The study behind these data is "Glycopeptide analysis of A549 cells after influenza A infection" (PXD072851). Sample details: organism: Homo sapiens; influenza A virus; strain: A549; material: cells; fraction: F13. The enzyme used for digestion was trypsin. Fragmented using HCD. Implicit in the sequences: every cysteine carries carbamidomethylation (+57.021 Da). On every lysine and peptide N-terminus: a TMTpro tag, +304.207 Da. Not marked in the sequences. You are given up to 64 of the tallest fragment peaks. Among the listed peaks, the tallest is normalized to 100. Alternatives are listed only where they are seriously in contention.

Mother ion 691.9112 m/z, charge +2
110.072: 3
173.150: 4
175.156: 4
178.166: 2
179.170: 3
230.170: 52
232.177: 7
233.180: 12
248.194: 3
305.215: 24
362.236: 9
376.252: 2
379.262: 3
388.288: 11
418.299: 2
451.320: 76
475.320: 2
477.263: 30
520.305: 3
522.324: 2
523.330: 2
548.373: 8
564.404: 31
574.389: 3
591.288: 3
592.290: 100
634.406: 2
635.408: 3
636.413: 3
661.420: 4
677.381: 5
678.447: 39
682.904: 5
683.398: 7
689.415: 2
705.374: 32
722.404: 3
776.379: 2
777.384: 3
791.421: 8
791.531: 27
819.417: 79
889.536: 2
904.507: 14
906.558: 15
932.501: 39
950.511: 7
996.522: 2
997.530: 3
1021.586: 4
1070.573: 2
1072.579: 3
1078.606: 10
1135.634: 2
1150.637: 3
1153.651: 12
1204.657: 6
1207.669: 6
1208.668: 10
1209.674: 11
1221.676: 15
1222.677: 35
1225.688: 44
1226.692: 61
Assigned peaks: whole tag 305.215, b1 362.236, y1 451.320, b2 477.263, y2 564.404, b3 592.290, y3-NH3 661.420, a4 677.381, y3 678.447, prec-H2O++ 682.904, prec-NH3++ 683.398, b4 705.374, a5 791.421, y4 791.531, b5 819.417, y5-NH3 889.536, a6 904.507, y5 906.558, b6 932.501, y6 1021.586
Peptide: GDDINIK, 99%
PTMs: only the fixed ones; Molecular formula: C48[13C]14H105N11[15N]4O19; Mass error: +1.2 ppm; Intensity explained: 59%; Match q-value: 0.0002; Measured neutral mass: 1381.808 Da